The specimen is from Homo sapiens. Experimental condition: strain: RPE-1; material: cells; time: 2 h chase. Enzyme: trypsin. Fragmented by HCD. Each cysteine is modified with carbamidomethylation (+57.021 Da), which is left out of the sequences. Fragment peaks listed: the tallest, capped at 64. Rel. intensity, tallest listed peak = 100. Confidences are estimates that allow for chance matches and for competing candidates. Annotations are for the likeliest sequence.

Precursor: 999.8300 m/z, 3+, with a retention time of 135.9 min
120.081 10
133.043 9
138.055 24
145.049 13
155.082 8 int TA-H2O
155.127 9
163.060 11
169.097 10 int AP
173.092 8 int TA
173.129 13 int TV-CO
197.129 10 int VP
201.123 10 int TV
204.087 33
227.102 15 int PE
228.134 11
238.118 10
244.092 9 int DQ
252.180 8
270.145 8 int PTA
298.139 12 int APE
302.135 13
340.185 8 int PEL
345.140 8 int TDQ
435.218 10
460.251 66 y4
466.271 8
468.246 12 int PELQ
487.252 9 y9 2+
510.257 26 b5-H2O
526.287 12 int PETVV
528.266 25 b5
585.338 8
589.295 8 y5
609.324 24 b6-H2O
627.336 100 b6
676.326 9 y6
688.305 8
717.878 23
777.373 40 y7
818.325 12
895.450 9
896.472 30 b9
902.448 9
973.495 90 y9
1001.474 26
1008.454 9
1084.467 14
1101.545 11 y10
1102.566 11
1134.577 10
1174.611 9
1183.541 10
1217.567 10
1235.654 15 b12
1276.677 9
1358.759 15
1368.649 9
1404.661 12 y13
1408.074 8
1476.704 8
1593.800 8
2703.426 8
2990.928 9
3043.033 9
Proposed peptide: TPETVVPTAPELQASASTDQPVTSEPTSR as its M+1 isotope
Estimated confidence: 0.90
Alternatives: -
Modified residues: none | Intensity explained: 59% | Bonds covered: 11 of 28 | Neutral mass: 2996.468 Da (M+1 peak) | Order not fixed by the main ion series: T1-V5, P7-A9, P10-L12, Q13-A16, S17-D19, P21-V22, P26-R29